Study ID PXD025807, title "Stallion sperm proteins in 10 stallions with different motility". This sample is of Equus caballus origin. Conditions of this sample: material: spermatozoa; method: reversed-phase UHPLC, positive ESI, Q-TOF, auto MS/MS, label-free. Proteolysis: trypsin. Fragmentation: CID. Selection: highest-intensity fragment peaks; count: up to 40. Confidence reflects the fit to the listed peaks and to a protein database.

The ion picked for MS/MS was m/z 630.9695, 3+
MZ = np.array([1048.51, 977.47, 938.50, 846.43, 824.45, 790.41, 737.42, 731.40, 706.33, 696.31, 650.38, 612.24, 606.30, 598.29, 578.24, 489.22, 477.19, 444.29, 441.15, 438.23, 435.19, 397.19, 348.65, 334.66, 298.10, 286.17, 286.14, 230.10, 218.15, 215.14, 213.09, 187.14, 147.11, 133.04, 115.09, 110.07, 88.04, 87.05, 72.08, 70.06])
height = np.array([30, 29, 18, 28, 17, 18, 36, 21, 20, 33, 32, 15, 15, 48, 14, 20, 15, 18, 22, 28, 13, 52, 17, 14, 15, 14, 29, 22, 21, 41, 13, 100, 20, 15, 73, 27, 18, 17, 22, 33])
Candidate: DGIHC[Carbamidomethyl]LPC[Carbamidomethyl]NSSLVYGAK [0.99]
Mods: carbamidomethylation on C5 and carbamidomethylation on C8
Explained intensity: 47%
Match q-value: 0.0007
Neutral mass: 1889.887 Da
Assignments:
397.19,b7^2
598.29,y11^2
737.42,y7
696.31,b6
70.06,imm P
650.38,y6
286.14,b3
438.23,y4
110.07,imm H
72.08,imm V
218.15,y2
147.11,y1
938.50,y9
88.04,a1
824.45,y8
477.19,b8^2
612.24,b11-18^2
133.04,imm C(cam)
298.10,internal HC[Carbamidomethyl]